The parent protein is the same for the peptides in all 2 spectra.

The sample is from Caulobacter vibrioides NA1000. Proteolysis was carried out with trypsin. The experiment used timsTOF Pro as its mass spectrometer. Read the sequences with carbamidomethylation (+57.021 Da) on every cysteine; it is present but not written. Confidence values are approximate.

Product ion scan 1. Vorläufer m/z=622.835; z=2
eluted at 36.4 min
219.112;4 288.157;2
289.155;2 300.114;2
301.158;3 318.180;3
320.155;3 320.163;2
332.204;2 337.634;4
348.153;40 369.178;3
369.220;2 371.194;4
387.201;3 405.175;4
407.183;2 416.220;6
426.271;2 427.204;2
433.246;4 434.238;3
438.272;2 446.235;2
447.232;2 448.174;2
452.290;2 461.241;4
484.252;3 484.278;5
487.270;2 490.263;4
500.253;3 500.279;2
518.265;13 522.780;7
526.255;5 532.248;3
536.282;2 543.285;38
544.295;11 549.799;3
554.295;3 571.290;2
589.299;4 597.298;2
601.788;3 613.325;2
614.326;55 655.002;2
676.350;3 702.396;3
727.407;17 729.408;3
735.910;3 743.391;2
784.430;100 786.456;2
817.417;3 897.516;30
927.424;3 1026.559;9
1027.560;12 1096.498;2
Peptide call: FAEIGLAPVGDR
Match confidence: 99%
Annotated peaks:
- y4, 446.235
- y5, 543.285
- y6, 614.326
- y7, 727.407
- y8, 784.430
- y9, 897.516
- y10, 1026.559
- b2, 219.112
- b3, 348.153
- b4, 461.241
- b5, 518.265
- y5-NH3, 526.255
- y6-NH3, 597.298
- b5-H2O, 500.253
- b6-H2O, 613.325
- a3, 320.163
- a4, 433.246
- a5, 490.263
- internal PVGD, 369.178
- internal AEIG, 371.194

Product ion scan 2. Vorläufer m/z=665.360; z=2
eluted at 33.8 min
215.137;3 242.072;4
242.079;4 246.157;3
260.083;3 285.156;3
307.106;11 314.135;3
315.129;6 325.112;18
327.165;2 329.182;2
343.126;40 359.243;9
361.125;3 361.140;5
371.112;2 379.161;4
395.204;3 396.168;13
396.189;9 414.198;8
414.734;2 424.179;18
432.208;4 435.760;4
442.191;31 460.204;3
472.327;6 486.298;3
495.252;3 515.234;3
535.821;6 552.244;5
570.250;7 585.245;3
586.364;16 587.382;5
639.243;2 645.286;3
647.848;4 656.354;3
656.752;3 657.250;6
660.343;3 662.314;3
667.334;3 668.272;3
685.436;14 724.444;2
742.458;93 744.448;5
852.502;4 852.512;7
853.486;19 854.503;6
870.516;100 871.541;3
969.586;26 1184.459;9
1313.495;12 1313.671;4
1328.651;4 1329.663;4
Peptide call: DGSTVQGVNLIAR
Match confidence: 99%
Annotated peaks:
- y2, 246.157
- y3, 359.243
- y4, 472.327
- y5, 586.364
- y6, 685.436
- y7, 742.458
- y8, 870.516
- y8^2, 435.760
- y9, 969.586
- y10^2, 535.821
- b4, 361.140
- b5, 460.204
- b7, 645.286
- y8-NH3, 853.486
- b3-H2O, 242.079
- b4-H2O, 343.126
- b5-H2O, 442.191
- b6-H2O, 570.250
- a5, 432.208
- parent-H2O^2, 656.354
- internal VQG, 285.156
- internal TVQ, 329.182

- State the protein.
  Aminopeptidase (CCNA_02588, A0A0H3CB14).

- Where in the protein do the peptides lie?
  FAEIGLAPVGDR (63-74), DGSTVQGVNLIAR (85-97).

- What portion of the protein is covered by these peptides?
  Of the 309 residues in the protein, the peptides cover 25, or 8%.